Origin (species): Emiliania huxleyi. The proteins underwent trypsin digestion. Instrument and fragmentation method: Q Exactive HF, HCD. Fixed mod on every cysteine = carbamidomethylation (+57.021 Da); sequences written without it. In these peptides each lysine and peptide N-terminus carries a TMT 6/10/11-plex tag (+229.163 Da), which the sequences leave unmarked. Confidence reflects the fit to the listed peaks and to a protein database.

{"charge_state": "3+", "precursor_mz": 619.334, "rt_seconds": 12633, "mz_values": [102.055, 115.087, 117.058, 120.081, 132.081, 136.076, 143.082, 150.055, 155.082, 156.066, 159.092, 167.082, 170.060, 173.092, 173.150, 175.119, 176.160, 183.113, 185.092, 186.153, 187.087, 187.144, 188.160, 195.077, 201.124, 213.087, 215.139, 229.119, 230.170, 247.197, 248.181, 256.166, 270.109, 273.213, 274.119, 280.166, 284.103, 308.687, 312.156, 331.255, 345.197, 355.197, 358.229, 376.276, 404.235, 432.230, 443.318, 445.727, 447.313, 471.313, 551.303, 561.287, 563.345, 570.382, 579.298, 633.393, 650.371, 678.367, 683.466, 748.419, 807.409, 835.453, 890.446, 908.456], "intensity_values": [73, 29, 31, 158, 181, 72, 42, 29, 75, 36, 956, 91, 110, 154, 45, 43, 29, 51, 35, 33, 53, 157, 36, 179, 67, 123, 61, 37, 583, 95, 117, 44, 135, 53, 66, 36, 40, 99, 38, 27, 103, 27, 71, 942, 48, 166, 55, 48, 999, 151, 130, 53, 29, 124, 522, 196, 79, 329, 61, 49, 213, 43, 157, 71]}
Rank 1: DSFVETLSDWAK 99%
Elemental formula: C79[13C]8H132N16[15N]2O26; Bonds covered: 11 of 11; Order not fixed by the main ion series: none
Marked peaks:
immonium E	102.055
immonium F	120.081
immonium W	159.092
LS-H2O internal	183.113
TL-CO internal	187.144
LS internal	201.124
TL internal	215.139
VE internal	229.119
whole tag	230.170
y3-NH3++	308.687
b1	345.197
y1	376.276
a2	404.235
b2	432.230
y2	447.313
a3	551.303
b3-H2O	561.287
b3	579.298
y3	633.393
a4	650.371
b4	678.367
y4	748.419
b5	807.409
y5	835.453
b6-H2O	890.446
b6	908.456